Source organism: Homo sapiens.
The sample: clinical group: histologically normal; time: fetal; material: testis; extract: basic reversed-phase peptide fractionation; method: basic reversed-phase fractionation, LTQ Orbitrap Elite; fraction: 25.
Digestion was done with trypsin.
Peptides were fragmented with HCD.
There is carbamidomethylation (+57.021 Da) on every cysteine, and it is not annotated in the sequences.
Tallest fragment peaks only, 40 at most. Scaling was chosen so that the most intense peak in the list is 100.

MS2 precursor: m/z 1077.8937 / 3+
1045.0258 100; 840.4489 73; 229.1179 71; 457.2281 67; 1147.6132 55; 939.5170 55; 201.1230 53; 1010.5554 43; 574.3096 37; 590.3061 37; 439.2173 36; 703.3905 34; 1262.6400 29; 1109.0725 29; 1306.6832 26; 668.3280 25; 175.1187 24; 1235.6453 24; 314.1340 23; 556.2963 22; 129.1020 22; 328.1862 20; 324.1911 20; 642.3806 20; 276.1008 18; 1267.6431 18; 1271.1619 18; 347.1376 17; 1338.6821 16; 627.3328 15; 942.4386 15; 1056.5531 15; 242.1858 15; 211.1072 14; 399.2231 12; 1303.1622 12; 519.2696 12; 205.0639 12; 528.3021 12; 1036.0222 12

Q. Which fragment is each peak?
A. 175.1187 y(1); 519.2696 y(4); 590.3061 y(5); 703.3905 y(6); 840.4489 y(7); 939.5170 y(8); 1010.5554 y(9); 1147.6132 y(10); 574.3096 y(10) 2+; 1262.6400 y(11); 1045.0258 y(19) 2+; 1109.0725 y(20) 2+; 1267.6431 y(23) 2+; 1303.1622 y(24) 2+; 1338.6821 y(25) 2+; 229.1179 b(2); 457.2281 b(4); 556.2963 b(5); 627.3328 b(6); 1036.0222 y(19)-H2O 2+; 1235.6453 y(23)-CH4SO 2+; 1271.1619 y(24)-CH4SO 2+; 1306.6832 y(25)-CH4SO 2+; 211.1072 b(2)-H2O; 324.1911 b(3)-H2O; 439.2173 b(4)-H2O; 201.1230 a(2); 528.3021 a(5); 1056.5531 p-CH4SO 3+; 205.0639 internal GM(ox); 242.1858 internal IK; 276.1008 internal AGM(ox); 328.1862 internal VLD; 347.1376 internal AAGM(ox); 399.2231 internal LDVA

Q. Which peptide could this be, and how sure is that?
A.
1. EVLDVAAGM(ox)IKPGVTTEEIDHAVHLACIAR	99%

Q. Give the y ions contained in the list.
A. y1, y4, y5, y6, y7, y8, y9, y10, y11, y19, y20, y23, y24 and y25.